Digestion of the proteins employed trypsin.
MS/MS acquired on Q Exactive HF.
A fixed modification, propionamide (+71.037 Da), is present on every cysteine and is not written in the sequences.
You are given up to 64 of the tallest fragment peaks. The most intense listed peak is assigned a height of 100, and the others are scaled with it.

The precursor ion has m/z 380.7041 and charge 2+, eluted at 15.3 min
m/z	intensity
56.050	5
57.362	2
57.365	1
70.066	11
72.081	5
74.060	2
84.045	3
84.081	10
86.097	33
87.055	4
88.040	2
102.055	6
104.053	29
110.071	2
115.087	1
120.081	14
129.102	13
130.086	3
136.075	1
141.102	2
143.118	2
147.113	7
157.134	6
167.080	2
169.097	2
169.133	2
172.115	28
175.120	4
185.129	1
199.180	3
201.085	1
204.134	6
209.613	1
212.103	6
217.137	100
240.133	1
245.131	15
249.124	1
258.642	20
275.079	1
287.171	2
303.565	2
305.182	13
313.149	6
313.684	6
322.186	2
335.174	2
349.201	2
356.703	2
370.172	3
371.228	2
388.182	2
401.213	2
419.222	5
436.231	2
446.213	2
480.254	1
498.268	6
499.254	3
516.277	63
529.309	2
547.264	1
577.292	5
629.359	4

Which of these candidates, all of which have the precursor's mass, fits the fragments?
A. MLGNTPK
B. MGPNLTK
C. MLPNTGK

C, i.e. MLPNTGK. Series b and y, matched ions: 5 for A, 2 for B and 8 for C.

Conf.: near certain, 99%
Interpreted peaks: 147.113: y1 | 204.134: y2 | 305.182: y3 | 419.222: y4 | 516.277: y5 | 258.642: y5^2 | 629.359: y6 | 245.131: b2 | 129.102: y1-18 | 130.086: y1-17 | 287.171: y3-18 | 401.213: y4-18 | 498.268: y5-18 | 499.254: y5-17 | 217.137: a2 | 212.103: PN internal | 313.149: PNT internal | 370.172: PNTG internal | 70.066: imm P | 74.060: imm T | 84.081: imm K-17 | 86.097: imm L/I | 87.055: imm N | 104.053: imm M